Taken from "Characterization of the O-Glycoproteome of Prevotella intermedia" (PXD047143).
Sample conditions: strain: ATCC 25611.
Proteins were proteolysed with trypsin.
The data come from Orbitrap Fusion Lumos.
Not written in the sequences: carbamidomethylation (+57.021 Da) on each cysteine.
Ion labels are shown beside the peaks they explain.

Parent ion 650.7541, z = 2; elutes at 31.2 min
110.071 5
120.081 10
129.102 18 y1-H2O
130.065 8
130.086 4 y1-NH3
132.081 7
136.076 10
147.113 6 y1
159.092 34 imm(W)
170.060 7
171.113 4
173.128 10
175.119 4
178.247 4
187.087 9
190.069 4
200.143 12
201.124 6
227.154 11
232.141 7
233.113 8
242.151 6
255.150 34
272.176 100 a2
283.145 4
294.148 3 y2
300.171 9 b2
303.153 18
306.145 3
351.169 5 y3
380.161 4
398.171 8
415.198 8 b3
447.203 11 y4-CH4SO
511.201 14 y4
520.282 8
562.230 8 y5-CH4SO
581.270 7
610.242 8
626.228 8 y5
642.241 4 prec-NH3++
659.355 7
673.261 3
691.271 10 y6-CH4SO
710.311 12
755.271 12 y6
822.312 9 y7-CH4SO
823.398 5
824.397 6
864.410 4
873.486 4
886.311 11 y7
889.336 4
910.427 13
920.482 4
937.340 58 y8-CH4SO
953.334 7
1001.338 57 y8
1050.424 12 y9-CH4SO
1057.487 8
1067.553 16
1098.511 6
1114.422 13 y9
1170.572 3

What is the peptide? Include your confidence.
#1 WIDMEDCGM(+15.99)K (0.99)